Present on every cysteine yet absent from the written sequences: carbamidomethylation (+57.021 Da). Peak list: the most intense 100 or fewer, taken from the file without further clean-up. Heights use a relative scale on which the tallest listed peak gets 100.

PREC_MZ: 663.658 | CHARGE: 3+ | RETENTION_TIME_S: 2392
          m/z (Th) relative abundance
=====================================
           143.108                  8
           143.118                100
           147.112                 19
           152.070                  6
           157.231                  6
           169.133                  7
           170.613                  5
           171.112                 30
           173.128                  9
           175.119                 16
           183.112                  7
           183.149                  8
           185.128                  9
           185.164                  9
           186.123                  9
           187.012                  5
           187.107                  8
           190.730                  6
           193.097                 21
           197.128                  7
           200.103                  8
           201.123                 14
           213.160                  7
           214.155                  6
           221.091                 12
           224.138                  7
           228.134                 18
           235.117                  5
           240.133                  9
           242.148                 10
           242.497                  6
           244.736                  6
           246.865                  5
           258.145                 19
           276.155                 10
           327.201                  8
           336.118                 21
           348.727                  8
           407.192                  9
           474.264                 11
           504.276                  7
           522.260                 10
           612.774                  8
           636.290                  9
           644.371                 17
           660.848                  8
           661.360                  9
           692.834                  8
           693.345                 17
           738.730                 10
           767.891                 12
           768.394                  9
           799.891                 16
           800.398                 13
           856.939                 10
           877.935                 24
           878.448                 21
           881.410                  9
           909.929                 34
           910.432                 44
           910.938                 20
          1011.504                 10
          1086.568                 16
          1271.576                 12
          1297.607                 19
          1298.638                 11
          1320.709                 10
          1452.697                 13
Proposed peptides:
1. GIGYDVLTDRYVDM[Oxidation]VEK: 0.99
Mods: oxidation on M14
Elemental formula: C87H137N21O30S
Intensity explained: 49%
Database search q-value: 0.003
Protein match: Chaperonin GroEL (groL, E6MF26)
Stretches of unproven order: G1-I2, D5-V6, T8-D13, M14-V15
Peak assignments:
mz,ion
147.112,y1+
276.155,y2+
522.260,y4+
1271.576,y10+
636.290,y10++
692.834,y11++
799.891,y13++
881.410,y14++
909.929,y15++
171.112,b2+
228.134,b3+
258.145,y2-H2O+
767.891,y13-CH4SO++
877.935,y15-CH4SO++
143.118,a2+
336.118,int(GYD)
768.394,y13-CH4SO++ 13C
800.398,y13++ 13C
910.432,y15++ 13C
910.938,y15++ 13C2

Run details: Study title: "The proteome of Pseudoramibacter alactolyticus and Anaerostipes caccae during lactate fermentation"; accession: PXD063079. Organisms in this study: Anaerostipes caccae and Pseudoramibacter alactolyticus. The sample: material: cells; time: mid-exponential phase. The protein sample was treated with trypsin for digestion. Note that the data were acquired on Q Exactive with HCD fragmentation.